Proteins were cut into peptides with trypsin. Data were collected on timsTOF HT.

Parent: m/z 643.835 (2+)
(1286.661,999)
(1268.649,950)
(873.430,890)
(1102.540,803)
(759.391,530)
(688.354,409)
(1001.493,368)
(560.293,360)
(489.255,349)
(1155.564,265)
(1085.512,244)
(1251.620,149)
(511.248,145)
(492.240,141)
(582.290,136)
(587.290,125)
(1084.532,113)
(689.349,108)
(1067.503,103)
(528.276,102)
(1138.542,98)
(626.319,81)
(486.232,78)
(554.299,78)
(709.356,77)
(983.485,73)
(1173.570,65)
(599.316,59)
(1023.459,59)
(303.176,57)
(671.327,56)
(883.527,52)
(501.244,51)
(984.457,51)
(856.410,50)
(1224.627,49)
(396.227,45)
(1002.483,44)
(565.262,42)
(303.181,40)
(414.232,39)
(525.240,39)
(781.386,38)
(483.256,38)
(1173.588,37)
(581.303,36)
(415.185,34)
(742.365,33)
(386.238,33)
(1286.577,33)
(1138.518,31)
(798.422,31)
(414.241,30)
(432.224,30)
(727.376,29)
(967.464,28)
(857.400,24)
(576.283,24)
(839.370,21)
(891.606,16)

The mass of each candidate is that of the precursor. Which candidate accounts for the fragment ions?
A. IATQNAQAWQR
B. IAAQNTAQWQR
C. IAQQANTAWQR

A fits best. Tally of matched b and y ions: 16 for A, 8 for B and 9 for C.

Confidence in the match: 99%
Peak identities:
303.18 y2
386.24 a4
396.23 b4-H2O
414.23 b4
489.26 y3
501.24 y8^2
511.25 b5-NH3
528.28 b5
560.29 y4
581.30 b6-H2O
582.29 b6-NH3
587.29 y10^2
599.32 b6
671.33 y5-NH3
688.35 y5
709.36 b7-H2O
727.38 b7
742.37 y6-NH3
759.39 y6
781.39 b8-NH3
798.42 b8
856.41 y7-NH3
873.43 y7
967.46 b9-NH3
984.46 y8-NH3
1001.49 y8
1084.53 y9-H2O
1085.51 y9-NH3
1102.54 y9
1155.56 y10-H2O
1173.57 y10
1286.66 parent